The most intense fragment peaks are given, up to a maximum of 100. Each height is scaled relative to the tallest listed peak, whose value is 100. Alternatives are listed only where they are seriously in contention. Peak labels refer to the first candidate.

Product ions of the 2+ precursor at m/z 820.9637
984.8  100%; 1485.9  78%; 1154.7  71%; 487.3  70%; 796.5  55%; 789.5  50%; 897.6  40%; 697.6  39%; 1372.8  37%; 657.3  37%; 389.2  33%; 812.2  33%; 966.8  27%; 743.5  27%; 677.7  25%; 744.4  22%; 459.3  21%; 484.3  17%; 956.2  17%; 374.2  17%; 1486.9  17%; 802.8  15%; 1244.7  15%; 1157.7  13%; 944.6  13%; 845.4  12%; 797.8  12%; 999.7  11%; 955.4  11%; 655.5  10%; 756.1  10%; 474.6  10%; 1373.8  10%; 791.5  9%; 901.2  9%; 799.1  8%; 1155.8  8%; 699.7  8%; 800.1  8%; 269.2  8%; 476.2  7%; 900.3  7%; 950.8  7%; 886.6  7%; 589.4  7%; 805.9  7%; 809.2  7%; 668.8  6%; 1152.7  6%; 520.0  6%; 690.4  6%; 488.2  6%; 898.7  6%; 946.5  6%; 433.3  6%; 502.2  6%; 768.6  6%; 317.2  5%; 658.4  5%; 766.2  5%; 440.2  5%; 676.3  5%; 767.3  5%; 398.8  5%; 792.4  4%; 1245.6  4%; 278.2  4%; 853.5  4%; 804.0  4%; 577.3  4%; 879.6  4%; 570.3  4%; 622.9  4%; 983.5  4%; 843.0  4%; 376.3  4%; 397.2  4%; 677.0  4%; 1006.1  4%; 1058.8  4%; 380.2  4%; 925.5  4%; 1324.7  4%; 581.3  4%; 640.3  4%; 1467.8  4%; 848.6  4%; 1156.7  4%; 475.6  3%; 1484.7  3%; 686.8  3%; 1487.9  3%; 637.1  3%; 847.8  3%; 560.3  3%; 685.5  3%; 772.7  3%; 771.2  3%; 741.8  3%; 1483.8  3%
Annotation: 269.2: y2, 317.2: b1, 374.2: b2, 380.2: y3-NH3, 397.2: y3, 459.3: a3, 487.3: b3, 488.2: b3 iso1, 560.3: y4, 640.3: y5-NH3, 657.3: y5, 658.4: y5 iso1, 697.6: b5, 744.4: y6, 768.6: a6, 796.5: b6, 812.2: p-H2O^2+, 845.4: y7, 879.6: b7-H2O, 897.6: b7, 898.7: b7 iso1, 944.6: y8, 984.8: b8, 1154.7: y10, 1155.8: y10 iso1, 1244.7: b10, 1245.6: b10 iso1, 1324.7: y12, 1372.8: b11, 1373.8: b11 iso1, 1467.8: b12-H2O, 1485.9: b12, 1486.9: b12 iso1
Likeliest peptide: (tmt)-SGIPIVTSPYQIH (confidence 0.99)
Modifications: a TMT 6/10/11-plex tag on the N-terminus
Chemical formula: C73[13C]4H122N17[15N]O21
Monoisotopic mass: 1639.9136 Da
Error: -0.5 ppm
Explained intensity: 58%
Source protein: Complement C3 (C3, P01024)
Location: 344-356
Species: Homo sapiens
Measured neutral mass: 1639.913 Da
Specificity: one end was not made by the enzyme

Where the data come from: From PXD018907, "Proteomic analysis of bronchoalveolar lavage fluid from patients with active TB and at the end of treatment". Organism(s): Homo sapiens. Conditions of this sample: material: bronchoalveolar lavage fluid supernatant; mixed groups: active TB pretreatment and end of treatment in one TMT set; extract: albumin and IgG depleted, C18 StageTip fractionated peptides; fraction: fraction 7. The sample was digested using trypsin. Run on Orbitrap Fusion Lumos, fragmented with CID. Expect fragment mass errors of up to 0.5 m/z.